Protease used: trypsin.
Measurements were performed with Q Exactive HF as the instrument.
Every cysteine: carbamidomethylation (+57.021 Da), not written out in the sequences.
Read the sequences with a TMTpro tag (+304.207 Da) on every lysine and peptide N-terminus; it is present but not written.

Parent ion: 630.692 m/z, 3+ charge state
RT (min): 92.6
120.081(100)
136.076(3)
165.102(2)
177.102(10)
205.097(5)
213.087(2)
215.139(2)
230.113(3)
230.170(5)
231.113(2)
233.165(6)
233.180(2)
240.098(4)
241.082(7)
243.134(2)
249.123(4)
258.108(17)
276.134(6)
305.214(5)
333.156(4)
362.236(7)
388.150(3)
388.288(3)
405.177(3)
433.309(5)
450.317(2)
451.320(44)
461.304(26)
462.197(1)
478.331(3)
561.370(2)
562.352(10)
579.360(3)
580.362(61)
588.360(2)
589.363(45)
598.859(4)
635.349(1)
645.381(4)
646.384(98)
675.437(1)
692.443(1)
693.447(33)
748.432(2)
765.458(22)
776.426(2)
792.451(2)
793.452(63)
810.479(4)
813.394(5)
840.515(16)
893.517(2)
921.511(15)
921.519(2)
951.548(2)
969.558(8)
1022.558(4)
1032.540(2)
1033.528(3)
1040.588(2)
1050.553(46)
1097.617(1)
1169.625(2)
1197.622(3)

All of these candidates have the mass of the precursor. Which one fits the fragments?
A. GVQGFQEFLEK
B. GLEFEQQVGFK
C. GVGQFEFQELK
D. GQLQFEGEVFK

A
Matched b and y ions: 14 for A, 2 for B, 8 for C and 2 for D.

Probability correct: 99%
Fragment annotation: 120.081 (Imm-F), 177.102 (int GF-CO), 205.097 (int GF), 215.139 (int LE-CO), 230.113 (int QE-CO), 240.098 (int QE-H2O), 243.134 (int LE), 258.108 (int QE), 276.134 (int FQ), 305.214 (cleaved tag), 333.156 (int QGF), 362.236 (b1), 405.177 (int FQE), 433.309 (a2), 451.320 (y1), 461.304 (b2), 462.197 (int GFQE), 561.370 (a3), 562.352 (y2-H2O), 580.362 (y2), 589.363 (b3), 646.384 (b4), 675.437 (y3-H2O), 693.447 (y3), 765.458 (a5), 776.426 (b5-NH3), 793.452 (b5), 840.515 (y4), 893.517 (a6), 921.511 (b6), 951.548 (y5-H2O), 969.558 (y5), 1022.558 (a7), 1032.540 (b7-H2O), 1033.528 (b7-NH3), 1050.553 (b7), 1097.617 (y6), 1169.625 (a8), 1197.622 (b8)